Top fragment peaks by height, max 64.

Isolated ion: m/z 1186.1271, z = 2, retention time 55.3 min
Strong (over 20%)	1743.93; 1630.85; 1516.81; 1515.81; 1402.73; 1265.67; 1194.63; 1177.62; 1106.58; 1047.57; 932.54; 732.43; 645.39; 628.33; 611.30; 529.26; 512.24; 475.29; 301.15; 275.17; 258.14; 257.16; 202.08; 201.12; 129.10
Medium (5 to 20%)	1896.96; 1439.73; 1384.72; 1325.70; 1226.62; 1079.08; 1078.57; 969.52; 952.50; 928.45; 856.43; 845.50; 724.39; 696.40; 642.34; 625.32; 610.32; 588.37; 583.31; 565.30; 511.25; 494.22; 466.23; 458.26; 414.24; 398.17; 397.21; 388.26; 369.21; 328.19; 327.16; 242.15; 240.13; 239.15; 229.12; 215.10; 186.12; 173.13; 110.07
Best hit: VDLSNVLDLHAFDSLSGISLQK
Est. probability: 99%
Alternative assignments: none in contention
PTMs: none; Chemical formula: C105H171N27O35; Monoisotopic mass: 2370.2431 Da; Mass error: -1.5 ppm; Matched intensity: 85%; Bond coverage: 18 of 21
Ions assigned:
110.07  immonium H
129.10  y1-H2O
173.13  int(LS-CO)
201.12  int(LS)
202.08  int(SN)
215.10  b2
229.12  int(DL)
242.15  int(LQ)
257.16  y2-H2O
258.14  y2-NH3
275.17  y2
301.15  int(SNV)
328.19  b3
388.26  y3
397.21  b4-H2O
414.24  int(LSNV)
458.26  y4-NH3
475.29  y4
511.25  b5-H2O
512.24  b5-NH3
529.26  b5
588.37  y5
610.32  b6-H2O
611.30  b6-NH3
628.33  b6
645.39  y6
724.39  b7-NH3
732.43  y7
845.50  y8
856.43  b8
932.54  y9
952.50  b9-NH3
969.52  b9
1047.57  y10
1079.08  y20 2+
1106.58  b10
1177.62  b11
1194.63  y11
1265.67  y12
1384.72  y13-H2O
1402.73  y13
1439.73  b13
1515.81  y14
1516.81  y14 isotope
1630.85  y15
1743.93  y16
1896.96  b18

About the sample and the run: Sample species: Homo sapiens. The proteins underwent trypsin digestion. Fragmentation technique: HCD.